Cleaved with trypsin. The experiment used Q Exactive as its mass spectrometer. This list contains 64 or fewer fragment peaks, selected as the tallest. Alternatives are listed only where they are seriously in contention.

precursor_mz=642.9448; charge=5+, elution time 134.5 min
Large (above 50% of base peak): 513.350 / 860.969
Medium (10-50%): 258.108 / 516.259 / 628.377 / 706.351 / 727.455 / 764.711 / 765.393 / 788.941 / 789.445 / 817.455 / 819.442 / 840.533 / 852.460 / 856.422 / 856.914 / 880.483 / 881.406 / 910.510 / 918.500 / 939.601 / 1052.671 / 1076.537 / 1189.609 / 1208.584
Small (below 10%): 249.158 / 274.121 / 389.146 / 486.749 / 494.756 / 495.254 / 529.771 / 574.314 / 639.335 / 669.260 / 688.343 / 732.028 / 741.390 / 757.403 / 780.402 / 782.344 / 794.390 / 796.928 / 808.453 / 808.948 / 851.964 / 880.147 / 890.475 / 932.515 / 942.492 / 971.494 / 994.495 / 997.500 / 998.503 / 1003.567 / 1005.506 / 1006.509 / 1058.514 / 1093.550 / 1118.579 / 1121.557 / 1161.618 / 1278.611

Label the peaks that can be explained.
mz,ion
513.350,y4
628.377,y5 +D
727.455,y6 +V
840.533,y7 +L
939.601,y8 +V
1052.671,y9 +L
788.941,y14^2+
817.455,y15^2+ +G
860.969,y16^2+ +S
574.314,y16^3+
910.510,y17^2+ +V
880.147,y24^3+
274.121,b3 +AMA
389.146,b4 +D
971.494,b9
1278.611,b12 +GYS
808.453,y15-H2O^2+
808.948,y15-NH3^2+
851.964,y16-H2O^2+
852.460,y16-NH3^2+
780.402,b15-H2O^2+
639.335,p-H2O^5+
258.108,int. ADA
789.445,y14^2+ isotope
880.483,y24^3+ isotope

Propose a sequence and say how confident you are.
#1 AMADALLERGYSLVSGGTDNHLVLVDLRPK: 99%

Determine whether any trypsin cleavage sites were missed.
1, C-terminal to R9.

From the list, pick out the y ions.
y4, y5, y6, y7, y8, y9, y14, y15, y16, y17 and y24.

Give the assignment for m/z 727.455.
m/z 727.455: y6, the last 6 residues (VDLRPK), charge 1+.

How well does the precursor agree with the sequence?
Error +0.3 ppm vs. calculated m/z 642.9446.